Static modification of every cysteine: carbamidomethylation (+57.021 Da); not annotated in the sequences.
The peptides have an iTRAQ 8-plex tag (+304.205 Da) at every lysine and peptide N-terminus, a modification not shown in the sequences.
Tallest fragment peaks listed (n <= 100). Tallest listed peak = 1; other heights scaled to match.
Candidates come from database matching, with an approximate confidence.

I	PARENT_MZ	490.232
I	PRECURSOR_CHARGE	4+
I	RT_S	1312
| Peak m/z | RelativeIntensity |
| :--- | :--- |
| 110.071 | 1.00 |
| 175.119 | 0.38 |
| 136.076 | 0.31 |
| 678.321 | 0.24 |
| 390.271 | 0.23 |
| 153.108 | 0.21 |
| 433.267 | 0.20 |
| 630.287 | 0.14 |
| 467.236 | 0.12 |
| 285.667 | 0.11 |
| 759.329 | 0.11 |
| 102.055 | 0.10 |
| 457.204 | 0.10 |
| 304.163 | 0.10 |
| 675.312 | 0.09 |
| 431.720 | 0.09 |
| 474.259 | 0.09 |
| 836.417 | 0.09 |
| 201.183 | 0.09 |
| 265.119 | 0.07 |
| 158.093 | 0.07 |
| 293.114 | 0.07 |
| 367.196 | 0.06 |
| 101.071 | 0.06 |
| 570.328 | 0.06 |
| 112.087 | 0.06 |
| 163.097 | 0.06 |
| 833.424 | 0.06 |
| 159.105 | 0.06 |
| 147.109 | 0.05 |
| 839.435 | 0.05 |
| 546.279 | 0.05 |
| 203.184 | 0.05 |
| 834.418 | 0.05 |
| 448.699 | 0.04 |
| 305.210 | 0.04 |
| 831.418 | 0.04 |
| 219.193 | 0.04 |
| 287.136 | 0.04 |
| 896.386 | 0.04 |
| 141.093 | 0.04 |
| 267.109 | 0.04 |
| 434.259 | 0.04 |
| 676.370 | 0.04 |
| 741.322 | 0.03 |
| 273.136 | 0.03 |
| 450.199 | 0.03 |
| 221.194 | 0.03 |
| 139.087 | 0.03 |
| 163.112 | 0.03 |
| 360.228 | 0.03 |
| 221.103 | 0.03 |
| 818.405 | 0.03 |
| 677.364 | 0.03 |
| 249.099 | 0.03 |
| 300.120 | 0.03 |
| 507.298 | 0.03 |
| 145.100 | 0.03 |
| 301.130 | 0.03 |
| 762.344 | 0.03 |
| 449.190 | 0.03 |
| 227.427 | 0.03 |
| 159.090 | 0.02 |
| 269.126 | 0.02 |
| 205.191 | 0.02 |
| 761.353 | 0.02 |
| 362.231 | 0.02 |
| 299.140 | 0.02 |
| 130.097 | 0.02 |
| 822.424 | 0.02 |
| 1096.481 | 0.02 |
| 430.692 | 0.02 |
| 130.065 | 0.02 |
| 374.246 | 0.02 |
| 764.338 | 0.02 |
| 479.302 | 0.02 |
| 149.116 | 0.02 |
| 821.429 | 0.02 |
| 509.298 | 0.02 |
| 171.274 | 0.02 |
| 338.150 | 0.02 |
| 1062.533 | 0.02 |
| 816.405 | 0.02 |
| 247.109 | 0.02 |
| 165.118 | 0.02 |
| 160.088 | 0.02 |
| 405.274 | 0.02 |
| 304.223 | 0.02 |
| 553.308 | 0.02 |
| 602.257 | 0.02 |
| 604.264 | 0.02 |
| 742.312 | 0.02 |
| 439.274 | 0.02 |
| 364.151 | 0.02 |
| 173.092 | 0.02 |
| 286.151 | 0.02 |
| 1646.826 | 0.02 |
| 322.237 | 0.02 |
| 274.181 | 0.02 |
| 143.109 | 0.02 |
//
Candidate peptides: {"QHYEAEHEYYER": "99%"}
Molecular formula: C80[13C]7H120N23[15N]O28 | Matched intensity: 57% | Cleavages seen: 10 of 11
Peak labels: 101.071 -> imm Q; 102.055 -> imm E; 110.071 -> imm H; 112.087 -> imm R-17; 136.076 -> imm Y; 158.093 -> y1-17; 175.119 -> y1; 249.099 -> EH-18 internal; 265.119 -> YE-28 internal; 267.109 -> EH internal; 273.136 -> HY-28 internal; 285.667 -> b2^2; 286.151 -> y2-18; 287.136 -> y2-17; 293.114 -> YE internal; 301.130 -> HY internal; 304.163 -> y2; 305.210 -> intact tag; 364.151 -> YEA internal; 367.196 -> b3^2; 405.274 -> a1; 431.720 -> b4^2; 433.267 -> b1; 448.699 -> y6^2; 450.199 -> y3-17; 467.236 -> b5^2; 553.308 -> b2-17; 570.328 -> b2; 604.264 -> y9-18^2; 630.287 -> y4; 741.322 -> y5-18; 742.312 -> y5-17; 759.329 -> y5; 896.386 -> y6; 1062.533 -> b6; 1096.481 -> y8

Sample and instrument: Sample: Capra hircus. Sample conditions: strain: Anhui white goat; material: ovary; itraq mix: prepubertal and pubertal ovaries. For digestion, trypsin was used. The peptides were measured on Q Exactive HF.